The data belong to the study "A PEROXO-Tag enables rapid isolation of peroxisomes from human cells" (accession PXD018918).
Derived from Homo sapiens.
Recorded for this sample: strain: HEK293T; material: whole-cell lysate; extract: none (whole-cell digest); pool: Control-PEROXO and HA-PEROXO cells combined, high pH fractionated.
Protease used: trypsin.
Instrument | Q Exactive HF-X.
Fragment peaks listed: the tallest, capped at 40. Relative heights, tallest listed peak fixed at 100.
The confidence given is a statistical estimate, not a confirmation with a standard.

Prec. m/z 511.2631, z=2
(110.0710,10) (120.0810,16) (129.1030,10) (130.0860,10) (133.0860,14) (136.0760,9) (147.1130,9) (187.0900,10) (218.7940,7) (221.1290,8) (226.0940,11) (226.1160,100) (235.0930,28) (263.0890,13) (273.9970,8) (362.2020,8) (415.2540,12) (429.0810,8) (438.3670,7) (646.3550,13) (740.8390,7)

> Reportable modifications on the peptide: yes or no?
Yes, list methylthio (MMTS) blocking on C2.

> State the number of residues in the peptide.
It has 9 residues.

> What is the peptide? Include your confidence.
LC(mmts)IGNITNK
Estimated probability: 0.99

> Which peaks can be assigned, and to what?
- 235.09: a2
- 263.09: b2
- 646.36: y6
- 130.09: y1-NH3
- 129.10: y1-H2O
- 147.11: y1
- 362.20: y3

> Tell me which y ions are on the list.
y1, y3 and y6.

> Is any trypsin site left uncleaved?
There are none.

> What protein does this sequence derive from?
Adaptin ear-binding coat-associated protein 1 (NECAP1, Q8NC96), residues 161 to 169.